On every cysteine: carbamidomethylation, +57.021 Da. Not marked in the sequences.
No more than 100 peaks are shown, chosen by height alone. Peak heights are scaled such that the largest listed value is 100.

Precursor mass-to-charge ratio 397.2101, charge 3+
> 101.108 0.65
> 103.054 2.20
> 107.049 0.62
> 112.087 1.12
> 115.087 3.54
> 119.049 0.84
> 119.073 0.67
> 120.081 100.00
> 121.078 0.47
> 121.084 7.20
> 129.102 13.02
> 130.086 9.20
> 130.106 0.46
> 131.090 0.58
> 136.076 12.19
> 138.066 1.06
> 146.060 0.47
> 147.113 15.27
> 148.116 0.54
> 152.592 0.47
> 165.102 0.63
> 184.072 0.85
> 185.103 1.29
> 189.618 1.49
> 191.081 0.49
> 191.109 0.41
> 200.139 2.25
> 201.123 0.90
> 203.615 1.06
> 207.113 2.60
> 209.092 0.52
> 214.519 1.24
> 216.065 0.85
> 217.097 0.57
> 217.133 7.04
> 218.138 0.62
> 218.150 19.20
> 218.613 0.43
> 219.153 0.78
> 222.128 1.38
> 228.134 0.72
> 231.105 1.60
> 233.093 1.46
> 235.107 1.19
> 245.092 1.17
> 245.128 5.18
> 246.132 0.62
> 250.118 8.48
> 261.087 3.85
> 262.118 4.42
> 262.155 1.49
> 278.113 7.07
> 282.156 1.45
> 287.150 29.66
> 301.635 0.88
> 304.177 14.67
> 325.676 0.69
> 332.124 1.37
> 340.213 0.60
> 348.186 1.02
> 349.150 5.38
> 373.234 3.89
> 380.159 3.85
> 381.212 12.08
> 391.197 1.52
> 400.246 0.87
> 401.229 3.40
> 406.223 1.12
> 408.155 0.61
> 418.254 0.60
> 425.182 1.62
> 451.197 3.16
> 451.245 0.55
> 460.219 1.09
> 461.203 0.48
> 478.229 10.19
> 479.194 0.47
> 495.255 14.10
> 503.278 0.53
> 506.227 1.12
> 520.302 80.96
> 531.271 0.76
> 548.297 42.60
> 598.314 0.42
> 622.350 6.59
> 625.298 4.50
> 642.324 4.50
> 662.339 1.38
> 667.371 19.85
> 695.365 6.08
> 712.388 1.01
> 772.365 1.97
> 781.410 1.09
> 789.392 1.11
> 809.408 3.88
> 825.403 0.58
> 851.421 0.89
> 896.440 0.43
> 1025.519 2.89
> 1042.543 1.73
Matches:
- FRPFFNYAK (0.99)
Mods: none
Intensity explained: 89%
Bonds covered: 8 of 8
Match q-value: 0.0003
Order not fixed by the main ion series: none
Ions assigned:
- K immonium, 101.108
- R-NH3 immonium, 112.087
- F immonium, 120.081
- F immonium M+1, 121.084
- y1-H2O, 129.102
- y1-NH3, 130.086
- y1-H2O M+1, 130.106
- y1-NH3 M+1, 131.090
- Y immonium, 136.076
- y1, 147.113
- y1 M+1, 148.116
- b2++, 152.592
- y3++, 191.109
- y2-H2O, 200.139
- y2-NH3, 201.123
- internal YA-CO, 207.113
- internal PF-CO, 217.133
- internal PF-CO M+1, 218.138
- y2, 218.150
- y2 M+1, 219.153
- internal YA, 235.107
- internal PF, 245.128
- internal PF M+1, 246.132
- internal NY-CO, 250.118
- internal FN, 262.118
- internal NY, 278.113
- b2-NH3, 287.150
- b2, 304.177
- b5++, 348.186
- internal NYA, 349.150
- a3, 373.234
- y3, 381.212
- b3, 401.229
- internal FNY, 425.182
- y4-NH3, 478.229
- y4, 495.255
- a4, 520.302
- b4-NH3, 531.271
- b4, 548.297
- y5-NH3, 625.298
- y5, 642.324
- a5, 667.371
- b5, 695.365
- y6-NH3, 772.365
- a6, 781.410
- y6, 789.392
- b6, 809.408
- y8-NH3, 1025.519
- y8, 1042.543

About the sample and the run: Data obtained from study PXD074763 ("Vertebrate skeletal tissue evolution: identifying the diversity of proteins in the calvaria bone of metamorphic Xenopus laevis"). Sample origin: Xenopus laevis. Experimental condition: material: calvaria bone (frontoparietal); time: stage NF60 (metamorphic tadpole). Proteolysis was carried out with trypsin. For these measurements the instrument was Q Exactive HF-X. Fragments with a clear isotope pattern were recalculated as singly charged ions.